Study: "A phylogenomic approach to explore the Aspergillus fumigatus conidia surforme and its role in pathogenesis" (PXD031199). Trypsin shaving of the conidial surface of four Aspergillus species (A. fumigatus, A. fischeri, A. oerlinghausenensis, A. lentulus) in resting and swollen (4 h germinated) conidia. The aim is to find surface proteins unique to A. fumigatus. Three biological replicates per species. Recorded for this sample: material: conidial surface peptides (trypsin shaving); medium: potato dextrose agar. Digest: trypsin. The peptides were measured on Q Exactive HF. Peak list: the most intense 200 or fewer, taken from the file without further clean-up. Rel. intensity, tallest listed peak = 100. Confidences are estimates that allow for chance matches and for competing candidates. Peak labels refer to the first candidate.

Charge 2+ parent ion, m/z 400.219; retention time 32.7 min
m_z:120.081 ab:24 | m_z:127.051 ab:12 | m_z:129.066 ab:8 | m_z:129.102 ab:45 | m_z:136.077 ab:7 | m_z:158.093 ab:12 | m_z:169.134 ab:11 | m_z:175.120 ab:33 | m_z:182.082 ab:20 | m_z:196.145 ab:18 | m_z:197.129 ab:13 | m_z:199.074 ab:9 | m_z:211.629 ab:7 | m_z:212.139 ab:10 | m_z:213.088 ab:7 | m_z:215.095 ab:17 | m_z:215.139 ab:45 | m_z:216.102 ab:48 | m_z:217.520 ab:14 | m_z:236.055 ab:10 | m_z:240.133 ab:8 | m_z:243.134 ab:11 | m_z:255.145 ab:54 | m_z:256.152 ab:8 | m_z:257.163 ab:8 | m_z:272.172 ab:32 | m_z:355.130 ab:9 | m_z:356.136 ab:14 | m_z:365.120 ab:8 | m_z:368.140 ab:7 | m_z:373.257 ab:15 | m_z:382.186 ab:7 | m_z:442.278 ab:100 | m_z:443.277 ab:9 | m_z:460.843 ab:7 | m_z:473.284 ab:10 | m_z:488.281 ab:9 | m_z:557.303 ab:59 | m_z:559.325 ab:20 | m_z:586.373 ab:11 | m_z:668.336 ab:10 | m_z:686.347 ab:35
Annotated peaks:
175.12,y1+
272.17,y2+
442.28,y4+
557.30,y5+
686.35,y6+
243.13,b2+
158.09,y1-NH3+
255.15,y2-NH3+
668.34,y6-H2O+
215.14,a2+
443.28,y4+ M+1
Peptide: LEDGLPR (secure, 99%)
Molecular formula: C34H58N10O12
Calculated mass: 798.4236 Da
Share of listed intensity explained: 49%
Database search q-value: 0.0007